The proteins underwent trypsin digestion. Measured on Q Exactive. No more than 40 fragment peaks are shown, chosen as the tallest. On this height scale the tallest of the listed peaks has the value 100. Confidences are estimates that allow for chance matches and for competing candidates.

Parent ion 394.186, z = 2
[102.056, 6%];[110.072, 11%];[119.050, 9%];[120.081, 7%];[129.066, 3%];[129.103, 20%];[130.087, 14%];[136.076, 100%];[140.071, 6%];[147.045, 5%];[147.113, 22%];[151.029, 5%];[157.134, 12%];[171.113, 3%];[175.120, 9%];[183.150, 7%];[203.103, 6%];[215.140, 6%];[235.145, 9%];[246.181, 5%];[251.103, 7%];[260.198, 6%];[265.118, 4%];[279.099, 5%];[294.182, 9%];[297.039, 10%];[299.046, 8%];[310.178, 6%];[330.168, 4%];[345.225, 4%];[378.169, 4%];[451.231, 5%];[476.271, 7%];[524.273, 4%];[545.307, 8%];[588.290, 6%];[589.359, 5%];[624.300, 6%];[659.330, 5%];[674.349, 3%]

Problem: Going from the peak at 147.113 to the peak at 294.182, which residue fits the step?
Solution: For a gap of 147.069, the match is phenylalanine (F), with residue mass 147.068.

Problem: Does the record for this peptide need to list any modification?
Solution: The answer is no.

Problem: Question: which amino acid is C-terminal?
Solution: The residue is lysine (K).

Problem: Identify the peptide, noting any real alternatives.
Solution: YGASDFK
Probability: 95%

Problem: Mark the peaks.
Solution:
136.08  immonium Y
147.11  y1
129.10  y1-H2O
130.09  y1-NH3
294.18  y2
120.08  immonium F
624.30  y6
129.07  int. GA

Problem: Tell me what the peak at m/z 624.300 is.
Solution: Identity of m/z 624.300: y6 - the last 6 residues (GASDFK), charge 1+.

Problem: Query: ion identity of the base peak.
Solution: mz=136.076; ion=immonium Y; description=the immonium ion of tyrosine

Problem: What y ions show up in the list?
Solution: y1, y2 and y6.

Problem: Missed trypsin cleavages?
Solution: No, none.